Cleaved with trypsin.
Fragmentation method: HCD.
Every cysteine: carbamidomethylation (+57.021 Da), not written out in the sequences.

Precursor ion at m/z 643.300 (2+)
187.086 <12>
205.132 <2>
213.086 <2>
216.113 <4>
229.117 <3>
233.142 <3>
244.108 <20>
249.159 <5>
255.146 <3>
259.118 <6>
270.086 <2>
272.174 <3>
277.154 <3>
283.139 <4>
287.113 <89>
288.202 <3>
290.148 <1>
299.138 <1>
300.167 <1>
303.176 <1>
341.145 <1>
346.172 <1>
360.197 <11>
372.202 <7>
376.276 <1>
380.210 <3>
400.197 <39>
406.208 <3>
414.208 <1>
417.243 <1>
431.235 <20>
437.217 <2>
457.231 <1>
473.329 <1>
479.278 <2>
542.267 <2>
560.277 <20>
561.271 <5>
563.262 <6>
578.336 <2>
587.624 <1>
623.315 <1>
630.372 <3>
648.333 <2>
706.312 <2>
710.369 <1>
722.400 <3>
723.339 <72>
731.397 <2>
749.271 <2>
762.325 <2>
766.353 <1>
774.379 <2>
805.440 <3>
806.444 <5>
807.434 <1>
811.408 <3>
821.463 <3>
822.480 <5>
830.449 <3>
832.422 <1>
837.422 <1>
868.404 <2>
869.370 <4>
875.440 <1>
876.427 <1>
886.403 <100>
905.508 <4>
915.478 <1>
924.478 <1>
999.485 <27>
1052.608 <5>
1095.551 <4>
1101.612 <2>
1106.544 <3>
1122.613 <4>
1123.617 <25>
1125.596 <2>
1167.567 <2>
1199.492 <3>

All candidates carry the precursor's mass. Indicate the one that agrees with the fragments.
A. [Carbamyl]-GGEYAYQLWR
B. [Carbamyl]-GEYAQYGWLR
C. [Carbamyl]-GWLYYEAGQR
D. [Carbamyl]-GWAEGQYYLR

Candidate C: [Carbamyl]-GWLYYEAGQR.

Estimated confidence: 99%
Ions assigned: 249.159 [internal LY-CO], 259.118 [a2], 272.174 [internal WL-CO], 277.154 [internal LY], 287.113 [b2], 300.167 [internal WL], 303.176 [y2], 360.197 [y3], 372.202 [a3], 400.197 [b3], 414.208 [y4-NH3], 431.235 [y4], 542.267 [y5-H2O], 560.277 [y5], 563.262 [b4], 706.312 [y6-NH3], 723.339 [y6], 869.370 [y7-NH3], 886.403 [y7], 999.485 [y8]